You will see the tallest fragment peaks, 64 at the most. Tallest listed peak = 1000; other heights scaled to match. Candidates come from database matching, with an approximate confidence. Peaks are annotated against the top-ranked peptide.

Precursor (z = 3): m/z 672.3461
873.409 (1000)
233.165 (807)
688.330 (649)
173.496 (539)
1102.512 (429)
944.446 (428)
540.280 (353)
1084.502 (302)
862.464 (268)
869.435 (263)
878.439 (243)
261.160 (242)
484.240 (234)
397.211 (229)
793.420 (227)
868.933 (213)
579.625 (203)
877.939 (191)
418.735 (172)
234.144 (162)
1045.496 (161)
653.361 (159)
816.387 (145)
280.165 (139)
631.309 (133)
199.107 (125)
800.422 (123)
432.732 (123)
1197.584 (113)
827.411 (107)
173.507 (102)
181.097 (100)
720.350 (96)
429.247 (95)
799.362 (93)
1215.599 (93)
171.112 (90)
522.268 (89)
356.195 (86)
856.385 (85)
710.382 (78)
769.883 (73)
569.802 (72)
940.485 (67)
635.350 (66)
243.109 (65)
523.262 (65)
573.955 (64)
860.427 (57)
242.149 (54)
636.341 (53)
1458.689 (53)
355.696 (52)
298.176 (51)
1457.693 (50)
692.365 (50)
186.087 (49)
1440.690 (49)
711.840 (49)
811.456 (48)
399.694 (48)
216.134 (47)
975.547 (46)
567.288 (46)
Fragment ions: 171.112 -> LG internal, 186.087 -> GQ internal, 199.107 -> y3(2+), 216.134 -> y2-18, 233.165 -> a2, 234.144 -> y2, 242.149 -> QL internal, 243.109 -> GGQ internal, 261.160 -> b2, 280.165 -> PTV-18 internal, 298.176 -> PTV internal, 356.195 -> GGQL internal, 397.211 -> y3, 399.694 -> y7-18(2+), 484.240 -> y4, 540.280 -> PTVGGQ internal, 631.309 -> y5, 688.330 -> y6, 720.350 -> y15-18(2+), 769.883 -> y16-18(2+), 799.362 -> y7-17, 800.422 -> b8, 816.387 -> y7, 856.385 -> y8-17, 868.933 -> y18-18(2+), 869.435 -> y18-18(2+) iso1, 873.409 -> y8, 877.939 -> y18(2+), 878.439 -> y18(2+) iso1, 944.446 -> y9, 1045.496 -> y10, 1084.502 -> y11-18, 1102.512 -> y11, 1197.584 -> y12-18, 1215.599 -> y12, 1457.693 -> y15, 1458.689 -> y15 iso1
Call: FLPTVGGQLGTAGQGFSYSK
Match probability: 99%
Error: +0.2 ppm

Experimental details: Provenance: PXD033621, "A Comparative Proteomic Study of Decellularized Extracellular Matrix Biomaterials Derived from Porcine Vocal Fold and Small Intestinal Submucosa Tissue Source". The origin of the sample is Sus scrofa. Conditions of this sample: material: vocal fold; treatment: decellularized. The enzyme used for digestion was trypsin. What were the spectra measured on? Orbitrap Fusion.